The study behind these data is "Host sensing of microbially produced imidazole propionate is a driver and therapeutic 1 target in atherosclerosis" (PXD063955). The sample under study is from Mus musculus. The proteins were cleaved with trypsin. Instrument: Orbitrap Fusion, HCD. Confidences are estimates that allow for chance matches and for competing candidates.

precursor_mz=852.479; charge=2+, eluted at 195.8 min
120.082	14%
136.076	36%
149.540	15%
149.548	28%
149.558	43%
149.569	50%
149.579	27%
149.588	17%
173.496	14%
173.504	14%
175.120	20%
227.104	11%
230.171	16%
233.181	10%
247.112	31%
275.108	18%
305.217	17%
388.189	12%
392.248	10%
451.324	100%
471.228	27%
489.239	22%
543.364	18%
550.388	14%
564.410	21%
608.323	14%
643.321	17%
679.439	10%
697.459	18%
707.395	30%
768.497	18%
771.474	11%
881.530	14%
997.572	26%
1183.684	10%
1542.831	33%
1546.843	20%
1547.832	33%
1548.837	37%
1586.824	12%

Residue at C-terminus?
R = arginine.

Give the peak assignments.
175.120 (y1+ +R), 543.364 (y5+), 771.474 (y7+ +VE), 997.572 (y9+ +PE), 1183.684 (y11+ +SV), 392.248 (b1+ +[TMTpro]-S), 608.323 (b3+ +ES), 707.395 (b4+ +V), 305.217 (whole tag)

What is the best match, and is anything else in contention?
[TMTpro]-SESVPEVEALLAR 99%

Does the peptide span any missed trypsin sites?
Missed sites: 0.

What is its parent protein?
Protein diaphanous homolog 3 (Diaph3, Q9Z207), residues 1155 to 1167.

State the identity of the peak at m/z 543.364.
The identity of the m/z 543.364 peak is y5+: the last 5 residues (ALLAR), charge 1+.

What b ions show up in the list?
b1, b3 and b4.